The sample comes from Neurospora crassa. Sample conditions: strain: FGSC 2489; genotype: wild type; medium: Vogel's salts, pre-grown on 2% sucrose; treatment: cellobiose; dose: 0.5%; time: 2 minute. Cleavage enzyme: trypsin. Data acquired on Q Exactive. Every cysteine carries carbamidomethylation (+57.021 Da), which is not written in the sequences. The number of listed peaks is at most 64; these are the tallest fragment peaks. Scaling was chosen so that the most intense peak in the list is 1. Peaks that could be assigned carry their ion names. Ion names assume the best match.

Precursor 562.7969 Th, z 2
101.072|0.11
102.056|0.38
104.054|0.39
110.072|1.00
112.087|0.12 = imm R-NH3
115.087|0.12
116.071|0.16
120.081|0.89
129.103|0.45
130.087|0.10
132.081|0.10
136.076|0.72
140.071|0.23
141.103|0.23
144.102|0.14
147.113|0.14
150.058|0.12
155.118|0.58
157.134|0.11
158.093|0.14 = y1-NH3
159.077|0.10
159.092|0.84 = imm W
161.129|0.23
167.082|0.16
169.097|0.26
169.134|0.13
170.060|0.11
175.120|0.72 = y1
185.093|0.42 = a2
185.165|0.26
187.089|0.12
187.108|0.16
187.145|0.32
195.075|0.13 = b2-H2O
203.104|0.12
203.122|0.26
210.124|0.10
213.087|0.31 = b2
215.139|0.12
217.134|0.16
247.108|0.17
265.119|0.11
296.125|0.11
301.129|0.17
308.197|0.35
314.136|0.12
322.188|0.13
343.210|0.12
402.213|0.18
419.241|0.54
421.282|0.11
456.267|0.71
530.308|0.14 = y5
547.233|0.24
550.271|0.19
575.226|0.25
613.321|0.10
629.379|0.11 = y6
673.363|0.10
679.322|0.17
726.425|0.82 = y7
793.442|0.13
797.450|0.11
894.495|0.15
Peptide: DPWPVAGNLR [99%]
Modified residues: none; Elemental formula: C51H77N15O14; Calculated mass: 1123.5774 Da; Error: +1.6 ppm; Backbone bonds with an ion: 5 of 9; From protein: Protein transport protein sec23 (sec23-1, Q9C284); Position in protein: 254-263; Taxon: Neurospora crassa; Order taken from the database: D1-P2, A6-L9